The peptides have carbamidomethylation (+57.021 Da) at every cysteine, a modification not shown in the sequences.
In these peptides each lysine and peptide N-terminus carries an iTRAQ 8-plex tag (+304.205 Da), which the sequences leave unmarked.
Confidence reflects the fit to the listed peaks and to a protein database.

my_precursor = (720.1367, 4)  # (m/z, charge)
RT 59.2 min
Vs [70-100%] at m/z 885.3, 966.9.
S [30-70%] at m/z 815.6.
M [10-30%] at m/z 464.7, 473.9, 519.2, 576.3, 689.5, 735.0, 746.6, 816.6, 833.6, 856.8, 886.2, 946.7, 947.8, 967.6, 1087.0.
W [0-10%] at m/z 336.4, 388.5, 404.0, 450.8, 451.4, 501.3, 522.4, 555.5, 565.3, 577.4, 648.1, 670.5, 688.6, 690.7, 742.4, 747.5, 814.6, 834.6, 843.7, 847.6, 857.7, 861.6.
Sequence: TLGLGSLYGENDLLGLDGDPLRER
Estimated confidence: highly likely, 90%
Modified residues: only the fixed ones
Formula: C118[13C]7H205N34[15N]O42
Bond coverage: 9 of 23
Source protein: Rho guanine nucleotide exchange factor 11 (Arhgef11, Q9ES67)
Location: 441-464
Order taken from the database: T1-G3, E10-N11, D12-D19, P20-R24
Ion assignments: y16²⁺ = 885.3 | y17²⁺ = 966.9 | b6-H2O = 815.6 | b3 = 576.3 | b4 = 689.5 | b7 = 946.7 | b6 = 833.6 | b5 = 746.6 | y15²⁺ = 856.8 | b6-H2O isotope = 816.6 | b7²⁺ = 473.9 | y13²⁺ = 735.0 | y4-H2O or b8²⁺ = 555.5 | y5 = 670.5 | b6 isotope = 834.6 | b3 isotope = 577.4 | b5 isotope = 747.5 | y15-H2O²⁺ = 847.6

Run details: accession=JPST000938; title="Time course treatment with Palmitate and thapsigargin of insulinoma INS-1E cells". The sample was prepared from Rattus rattus. Sample details: material: INS-1E insulinoma cells; strain: INS-1E. For digestion, trypsin was used. Recorded with CID fragmentation (instrument: LTQ Orbitrap Velos). Fragments were measured at unit resolution, so match them within 0.5 m/z.